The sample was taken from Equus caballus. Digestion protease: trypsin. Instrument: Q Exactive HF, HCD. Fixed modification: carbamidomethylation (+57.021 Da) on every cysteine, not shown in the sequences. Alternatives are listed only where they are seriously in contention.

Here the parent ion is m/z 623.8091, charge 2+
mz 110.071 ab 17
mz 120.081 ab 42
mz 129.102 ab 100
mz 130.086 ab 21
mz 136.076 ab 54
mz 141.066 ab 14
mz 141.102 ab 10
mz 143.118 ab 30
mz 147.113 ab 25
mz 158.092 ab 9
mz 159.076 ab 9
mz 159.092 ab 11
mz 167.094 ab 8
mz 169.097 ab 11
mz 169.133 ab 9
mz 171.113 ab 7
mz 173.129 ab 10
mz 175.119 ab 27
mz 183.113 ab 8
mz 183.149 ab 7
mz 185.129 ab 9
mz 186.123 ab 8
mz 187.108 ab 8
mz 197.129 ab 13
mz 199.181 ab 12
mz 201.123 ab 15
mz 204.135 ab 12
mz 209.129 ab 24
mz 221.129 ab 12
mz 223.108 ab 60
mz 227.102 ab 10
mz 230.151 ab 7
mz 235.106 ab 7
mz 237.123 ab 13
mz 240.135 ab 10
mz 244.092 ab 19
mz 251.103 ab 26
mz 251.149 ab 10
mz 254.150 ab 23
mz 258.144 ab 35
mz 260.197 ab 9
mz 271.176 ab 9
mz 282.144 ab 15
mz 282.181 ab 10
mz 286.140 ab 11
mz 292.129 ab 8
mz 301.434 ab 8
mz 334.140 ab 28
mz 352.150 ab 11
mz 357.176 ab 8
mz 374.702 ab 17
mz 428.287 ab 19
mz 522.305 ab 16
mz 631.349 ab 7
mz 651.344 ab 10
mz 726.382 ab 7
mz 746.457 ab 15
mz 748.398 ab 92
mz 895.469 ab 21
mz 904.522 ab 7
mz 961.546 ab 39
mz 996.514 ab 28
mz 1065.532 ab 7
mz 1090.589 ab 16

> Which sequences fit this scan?
SYTFPELAYR [high]

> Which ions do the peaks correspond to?
- 120.081: imm. F
- 136.076: imm. Y
- 158.092: y(1)-NH3+
- 175.119: y(1)+
- 223.108: a(2)+
- 251.103: b(2)+
- 334.140: b(3)-H2O+
- 352.150: b(3)+
- 374.702: y(6)++
- 522.305: y(4)+
- 651.344: y(5)+
- 748.398: y(6)+
- 895.469: y(7)+
- 996.514: y(8)+

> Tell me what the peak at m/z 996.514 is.
Ion y(8)+ is the peak at m/z 996.514: the last 8 residues (TFPELAYR), charge 1+.